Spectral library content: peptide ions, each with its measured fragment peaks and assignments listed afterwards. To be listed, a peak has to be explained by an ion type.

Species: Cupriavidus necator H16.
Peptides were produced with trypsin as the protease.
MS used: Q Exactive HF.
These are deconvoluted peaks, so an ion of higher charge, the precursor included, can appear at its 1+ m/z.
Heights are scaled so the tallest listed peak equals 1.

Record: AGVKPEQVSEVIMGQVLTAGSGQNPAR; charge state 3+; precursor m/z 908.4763
101.0713 : 0.213 [a2] / 102.0554 : 0.062 [imm(E)] / 104.0534 : 0.279 [imm(M)] / 175.1190 : 0.276 [y1] / 185.1646 : 0.076 [internal-VI-CO]
186.0875 : 0.241 [internal-GQ] / 199.0717 : 0.086 [internal-SE-H2O] / 213.1601 : 0.079 [internal-VI] / 217.0834 : 0.139 [internal-SE] / 228.1338 : 0.122 [b3]
285.1558 : 0.151 [internal-GQV] / 316.1491 : 0.089 [internal-VSE] / 317.1280 : 0.272 [internal-MGQ] / 326.1836 : 0.111 [y3-NH3] / 343.2094 : 0.231 [y3]
355.1602 : 0.106 [internal-PEQ] / 457.2585 : 0.074 [y4] / 642.3290 : 0.240 [y6] / 729.3595 : 0.210 [y7] / 786.3856 : 1.000 [y8]
809.4419 : 0.110 [b8] / 857.4218 : 0.562 [y9] / 940.4539 : 0.076 [y10-H2O] / 958.4691 : 0.807 [y10] / 1025.5229 : 0.281 [b10]
1071.5576 : 0.932 [y11] / 1124.5861 : 0.249 [b11] / 1170.6147 : 0.191 [y12] / 1237.6700 : 0.359 [b12] / 1355.6798 : 0.175 [y14]
1486.7317 : 0.128 [y15]
Assignment confidence: 0.99

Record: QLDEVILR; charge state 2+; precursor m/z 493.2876
101.0716 : 0.236 [a1] / 102.0555 : 0.272 [imm(E)] / 112.0875 : 0.072 [imm(R-NH3)] / 158.0924 : 0.124 [y1-NH3] / 175.1192 : 1.000 [y1]
185.1660 : 0.046 [internal-VI-CO] / 213.1611 : 0.048 [internal-VI] / 214.1556 : 0.436 [a2] / 217.0817 : 0.135 [internal-DE-CO] / 224.1400 : 0.199 [b2-H2O]
225.1233 : 0.269 [b2-NH3] / 242.1501 : 0.071 [b2] / 245.0769 : 0.522 [internal-DE] / 271.1749 : 0.203 [y2-NH3] / 288.2034 : 0.446 [y2]
339.1662 : 0.133 [b3-H2O] / 340.1517 : 0.171 [b3-NH3] / 344.1441 : 0.166 [internal-DEV] / 401.2879 : 0.590 [y3] / 469.1959 : 0.043 [b4-NH3]
484.2822 : 0.069 [p-H2O^2] / 500.3544 : 0.618 [y4] / 611.3835 : 0.102 [y5-H2O] / 629.4003 : 0.380 [y5] / 744.4245 : 0.827 [y6]
857.5043 : 0.089 [y7]
Assignment confidence: 0.99

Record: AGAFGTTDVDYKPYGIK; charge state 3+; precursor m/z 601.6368
101.0716 : 0.134 [a2] / 120.0811 : 1.000 [imm(F)] / 129.0661 : 0.375 [b2] / 129.1024 : 0.206 [y1-H2O] / 130.0866 : 0.125 [y1-NH3]
131.0816 : 0.028 [internal-GT-CO] / 136.0756 : 0.044 [imm(Y)] / 141.0657 : 0.020 [internal-GT-H2O] / 147.1127 : 0.114 [y1] / 159.0768 : 0.066 [internal-GT]
177.1015 : 0.016 [internal-FG-CO] / 187.1077 : 0.034 [internal-DV-CO] / 191.1183 : 0.163 [internal-AF-CO] / 200.1032 : 0.213 [b3] / 205.0970 : 0.050 [internal-FG]
215.1021 : 0.029 [internal-DV] / 217.0821 : 0.040 [internal-TD] / 219.1130 : 0.041 [internal-AF] / 261.1250 : 0.015 [internal-PY] / 276.1342 : 0.019 [internal-GAF]
317.2187 : 0.038 [y3] / 318.1420 : 0.050 [internal-PYG] / 330.1299 : 0.014 [internal-DVD] / 375.1503 : 0.041 [internal-GTTD] / 431.2309 : 0.036 [internal-PYGI]
541.7936 : 0.016 [y9^2] / 577.3347 : 0.238 [y5] / 649.8311 : 0.017 [y11^2] / 705.4272 : 0.049 [y6] / 728.8734 : 0.027 [y13^2]
868.4905 : 0.096 [y7] / 983.5224 : 0.136 [y8] / 1082.5803 : 0.059 [y9] / 1197.6014 : 0.057 [y10] / 1298.6469 : 0.014 [y11]
Assignment confidence: 0.99

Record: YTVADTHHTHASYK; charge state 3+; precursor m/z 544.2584
110.0717 : 0.177 [imm(H)] / 129.1025 : 0.136 [y1-H2O] / 130.0863 : 0.091 [y1-NH3] / 136.0759 : 1.000 [imm(Y)] / 143.1183 : 0.026 [internal-VA-CO]
147.1126 : 0.110 [y1] / 171.1124 : 0.029 [internal-VA] / 173.1292 : 0.137 [internal-TV-CO] / 201.1241 : 0.067 [internal-TV] / 237.1232 : 0.218 [a2]
239.1143 : 0.068 [internal-TH] / 247.1081 : 0.098 [b2-H2O] / 265.1184 : 0.078 [b2] / 310.1768 : 0.053 [y2] / 397.2125 : 0.040 [y3]
468.2484 : 0.028 [y4] / 605.3029 : 0.027 [y5] / 706.3546 : 0.031 [y6] / 843.4094 : 0.079 [y7]
Assignment confidence: 0.99